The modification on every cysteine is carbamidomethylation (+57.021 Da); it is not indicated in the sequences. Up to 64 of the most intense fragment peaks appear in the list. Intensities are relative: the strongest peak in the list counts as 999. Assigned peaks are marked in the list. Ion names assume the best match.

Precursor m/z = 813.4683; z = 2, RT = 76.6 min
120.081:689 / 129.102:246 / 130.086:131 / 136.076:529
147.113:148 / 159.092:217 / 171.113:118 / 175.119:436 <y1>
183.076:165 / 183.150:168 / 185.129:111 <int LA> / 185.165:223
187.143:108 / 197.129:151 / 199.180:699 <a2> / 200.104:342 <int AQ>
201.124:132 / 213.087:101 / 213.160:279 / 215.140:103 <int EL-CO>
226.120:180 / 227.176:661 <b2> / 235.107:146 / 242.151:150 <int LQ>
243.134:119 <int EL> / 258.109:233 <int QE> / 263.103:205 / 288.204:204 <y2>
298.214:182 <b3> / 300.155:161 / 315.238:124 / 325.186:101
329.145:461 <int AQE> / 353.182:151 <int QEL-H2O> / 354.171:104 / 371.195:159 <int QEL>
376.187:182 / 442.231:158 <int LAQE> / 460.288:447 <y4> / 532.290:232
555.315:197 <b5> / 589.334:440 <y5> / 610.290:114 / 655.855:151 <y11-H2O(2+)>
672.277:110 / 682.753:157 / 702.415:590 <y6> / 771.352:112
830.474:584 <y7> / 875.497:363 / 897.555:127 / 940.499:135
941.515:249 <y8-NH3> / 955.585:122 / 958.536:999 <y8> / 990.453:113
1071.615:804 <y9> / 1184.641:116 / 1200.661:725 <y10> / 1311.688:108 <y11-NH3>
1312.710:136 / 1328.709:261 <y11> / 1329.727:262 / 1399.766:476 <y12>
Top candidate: LLAQELQQLETALR, 99%
PTMs: none | Monoisotopic mass: 1624.9148 Da | Precursor error: +4.4 ppm | Intensity explained: 60% | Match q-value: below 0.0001 | Precursor neutral mass: 1624.922 Da | Order not fixed by the main ion series: T11-A12

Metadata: The proteins were cleaved with trypsin. Fragmentation was carried out by HCD.